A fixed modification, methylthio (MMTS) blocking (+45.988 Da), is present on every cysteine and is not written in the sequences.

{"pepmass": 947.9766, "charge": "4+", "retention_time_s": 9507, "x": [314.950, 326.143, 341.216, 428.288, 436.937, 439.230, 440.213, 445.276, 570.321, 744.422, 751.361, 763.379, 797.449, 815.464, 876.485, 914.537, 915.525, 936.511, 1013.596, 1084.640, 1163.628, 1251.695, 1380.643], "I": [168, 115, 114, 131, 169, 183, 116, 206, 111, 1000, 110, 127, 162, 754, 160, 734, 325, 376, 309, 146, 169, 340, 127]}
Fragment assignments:
mz,ion
326.143,b3-H2O
341.216,internal LIN
439.230,b4-H2O
440.213,b4-NH3
445.276,y4
570.321,b5
744.422,y7
797.449,b7
815.464,y8
914.537,y9
1013.596,y10
1084.640,y11
Best hit: NQTLINLLQFSSQNSEKEDEEQEAVVAGELGQLK (toss-up)
Measured neutral mass: 3787.877 Da

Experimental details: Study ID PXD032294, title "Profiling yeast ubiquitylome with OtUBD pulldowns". Sample: Saccharomyces cerevisiae. Sample details: material: whole cell lysate, affinity pulldown eluate; medium: YPD; time: mid-exponential phase. Cleaved with trypsin. Analysis was carried out on Q Exactive.